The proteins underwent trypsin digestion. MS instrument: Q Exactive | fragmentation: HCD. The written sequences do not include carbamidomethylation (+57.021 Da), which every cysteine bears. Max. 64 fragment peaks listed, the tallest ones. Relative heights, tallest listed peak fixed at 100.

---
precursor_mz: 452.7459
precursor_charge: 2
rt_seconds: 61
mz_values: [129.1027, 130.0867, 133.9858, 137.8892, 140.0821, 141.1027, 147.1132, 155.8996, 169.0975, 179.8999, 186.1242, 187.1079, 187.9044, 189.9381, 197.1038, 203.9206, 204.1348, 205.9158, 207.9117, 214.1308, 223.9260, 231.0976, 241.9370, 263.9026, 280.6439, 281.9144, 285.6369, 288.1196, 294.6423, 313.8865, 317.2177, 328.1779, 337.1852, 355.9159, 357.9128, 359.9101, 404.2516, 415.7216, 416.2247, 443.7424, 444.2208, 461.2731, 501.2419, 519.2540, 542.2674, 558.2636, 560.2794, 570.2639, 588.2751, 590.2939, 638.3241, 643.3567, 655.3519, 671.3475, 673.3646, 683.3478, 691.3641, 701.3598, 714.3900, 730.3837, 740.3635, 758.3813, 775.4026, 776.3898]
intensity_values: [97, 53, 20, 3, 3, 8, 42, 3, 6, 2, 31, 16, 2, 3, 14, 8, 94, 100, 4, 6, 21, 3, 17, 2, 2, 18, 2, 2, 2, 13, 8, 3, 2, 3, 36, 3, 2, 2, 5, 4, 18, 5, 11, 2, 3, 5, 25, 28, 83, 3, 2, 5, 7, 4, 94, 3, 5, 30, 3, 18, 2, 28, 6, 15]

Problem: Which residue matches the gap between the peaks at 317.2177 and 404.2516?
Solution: The residue mass of serine (S) is 87.0320, which matches the gap of 87.0339.

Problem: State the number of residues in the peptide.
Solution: Residue count: 9.

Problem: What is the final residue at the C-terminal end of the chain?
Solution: That is lysine (K).

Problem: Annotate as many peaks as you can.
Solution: {"y1 +K": 147.1132, "y2 +G": 204.1348, "y3 +I": 317.2177, "y4 +S": 404.2516, "y5 +G": 461.2731, "y7 +TE": 691.3641, "b2 +GR": 214.1308, "b4 +TE": 444.2208, "b5 +G": 501.2419, "b6 +S": 588.2751, "b6(2+)": 294.6423, "b7 +I": 701.3598, "b8 +G": 758.3813, "y1-18": 129.1027, "y1-17": 130.0867, "y2-18": 186.1242, "y2-17": 187.1079, "y8-17(2+)": 415.7216, "b2-17": 197.1038, "b6-18": 570.2639, "b6-18(2+)": 285.6369, "b7-18": 683.3478, "b8-18": 740.3635, "a4": 416.2247, "a6": 560.2794, "a7": 673.3646, "a8": 730.3837, "prec-18(2+)": 443.7424, "TE internal": 231.0976, "TEG internal": 288.1196}

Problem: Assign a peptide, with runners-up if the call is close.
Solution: GRTEGSIGK
Probability correct: 0.99

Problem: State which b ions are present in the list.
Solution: b2, b4, b5, b6, b7 and b8.

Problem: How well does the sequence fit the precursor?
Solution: The error is -0.2 ppm, given a calculated m/z of 452.7460.